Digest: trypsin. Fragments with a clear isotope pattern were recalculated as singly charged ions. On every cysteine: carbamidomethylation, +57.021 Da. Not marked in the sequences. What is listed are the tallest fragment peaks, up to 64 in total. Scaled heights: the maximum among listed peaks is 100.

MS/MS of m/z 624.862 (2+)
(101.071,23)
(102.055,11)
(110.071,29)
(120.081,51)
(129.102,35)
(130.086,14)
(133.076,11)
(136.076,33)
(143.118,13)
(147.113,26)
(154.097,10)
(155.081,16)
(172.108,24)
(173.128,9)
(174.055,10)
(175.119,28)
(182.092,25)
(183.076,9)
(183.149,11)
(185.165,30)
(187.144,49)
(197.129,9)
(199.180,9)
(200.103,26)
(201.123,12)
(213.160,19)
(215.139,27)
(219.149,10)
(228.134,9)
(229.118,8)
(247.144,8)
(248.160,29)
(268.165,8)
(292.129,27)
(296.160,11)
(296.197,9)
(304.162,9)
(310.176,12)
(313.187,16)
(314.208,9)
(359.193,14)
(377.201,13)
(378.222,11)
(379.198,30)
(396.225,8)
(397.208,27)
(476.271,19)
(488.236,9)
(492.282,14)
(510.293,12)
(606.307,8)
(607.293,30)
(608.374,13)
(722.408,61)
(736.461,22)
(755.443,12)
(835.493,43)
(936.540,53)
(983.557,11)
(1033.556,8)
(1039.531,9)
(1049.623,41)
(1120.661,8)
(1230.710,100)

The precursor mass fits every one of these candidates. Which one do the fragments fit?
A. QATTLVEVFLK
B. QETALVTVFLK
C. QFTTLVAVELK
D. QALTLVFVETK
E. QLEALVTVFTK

Option D, QALTLVFVETK. Matches (b and y ions) = 4 for A, 2 for B, 2 for C, 11 for D and 4 for E.

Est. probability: 0.99
Interpreted peaks:
mz,ion
101.07,a1
102.06,E immonium
120.08,F immonium
129.10,y1-H2O
130.09,y1-NH3
147.11,y1
172.11,a2
182.09,b2-H2O
183.08,b2-NH3
185.17,int(LV-CO)
187.14,int(LT-CO)
197.13,int(LT-H2O)
200.10,b2
201.12,int(VE-CO)
213.16,int(LV)
215.14,int(LT)
219.15,int(VF-CO)
229.12,int(VE)
247.14,int(VF)
248.16,y2
296.16,b3-NH3
296.20,int(TLV-H2O)
313.19,b3
314.21,int(TLV)
359.19,y3-H2O
377.20,y3
396.23,b4-H2O
397.21,b4-NH3
476.27,y4
510.29,b5-NH3
606.31,y5-NH3
608.37,b6-H2O
722.41,y6
755.44,b7-H2O
835.49,y7
936.54,y8
983.56,b9-H2O
1049.62,y9
1120.66,y10